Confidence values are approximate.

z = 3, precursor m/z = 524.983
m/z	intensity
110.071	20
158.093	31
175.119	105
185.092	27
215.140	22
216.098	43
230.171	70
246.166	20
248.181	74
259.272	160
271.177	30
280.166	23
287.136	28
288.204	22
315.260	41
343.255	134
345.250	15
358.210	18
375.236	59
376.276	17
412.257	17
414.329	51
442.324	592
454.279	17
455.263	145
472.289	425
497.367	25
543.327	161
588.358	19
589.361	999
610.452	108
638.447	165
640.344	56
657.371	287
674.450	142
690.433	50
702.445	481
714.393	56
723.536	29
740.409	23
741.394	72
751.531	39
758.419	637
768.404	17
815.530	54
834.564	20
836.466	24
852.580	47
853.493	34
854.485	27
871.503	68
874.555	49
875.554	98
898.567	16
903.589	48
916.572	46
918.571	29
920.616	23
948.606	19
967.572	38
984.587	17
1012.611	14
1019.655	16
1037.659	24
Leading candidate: [TMT6plex]-LVM[Oxidation]LLTNAPSIR
How sure: 99%
Monoisotopic mass: 1571.9272 Da
Intensity explained: 83%
Protein: Lysine--tRNA ligase (lysS, P37477)
Measured neutral mass: 1571.927 Da
Order taken from the database: none
Peak identities:
110.071	20	unassigned
158.093	31	y1-NH3
175.119	105	y1
185.092	27	int. PS
215.140	22	int. LT
216.098	43	int. TN
230.171	70	cleaved tag
246.166	20	unassigned
248.181	74	unassigned
259.272	160	unassigned
271.177	30	y2-NH3
280.166	23	unassigned
287.136	28	int. TNA
288.204	22	y2
315.260	41	a1
343.255	134	b1
345.250	15	unassigned
358.210	18	y3-NH3
375.236	59	y3
376.276	17	unassigned
412.257	17	unassigned
414.329	51	a2
442.324	592	b2
454.279	17	y4-H2O
455.263	145	y4-NH3
472.289	425	y4
497.367	25	unassigned
543.327	161	y5
588.358	19	unassigned
589.361	999	b3
610.452	108	unassigned
638.447	165	b4-CH4SO
640.344	56	y6-NH3
657.371	287	y6
674.450	142	a4
690.433	50	unassigned
702.445	481	b4
714.393	56	unassigned
723.536	29	unassigned
740.409	23	y7-H2O
741.394	72	y7-NH3
751.531	39	b5-CH4SO
758.419	637	y7
768.404	17	unassigned
815.530	54	b5
834.564	20	unassigned
836.466	24	unassigned
852.580	47	b6-CH4SO
853.493	34	y8-H2O
854.485	27	unassigned
871.503	68	y8
874.555	49	unassigned
875.554	98	unassigned
898.567	16	b6-H2O
903.589	48	unassigned
916.572	46	b6
918.571	29	unassigned
920.616	23	unassigned
948.606	19	unassigned
967.572	38	unassigned
984.587	17	y9
1012.611	14	b7-H2O
1019.655	16	unassigned
1037.659	24	b8-CH4SO

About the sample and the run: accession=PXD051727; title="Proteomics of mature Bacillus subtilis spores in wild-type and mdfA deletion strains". Sample: Bacillus subtilis PY79. Sample details: strain: PY79; material: mature spores; extract: high pH reversed-phase peptide fraction; fraction: 8. Digested with trypsin. These spectra were measured on Orbitrap Fusion.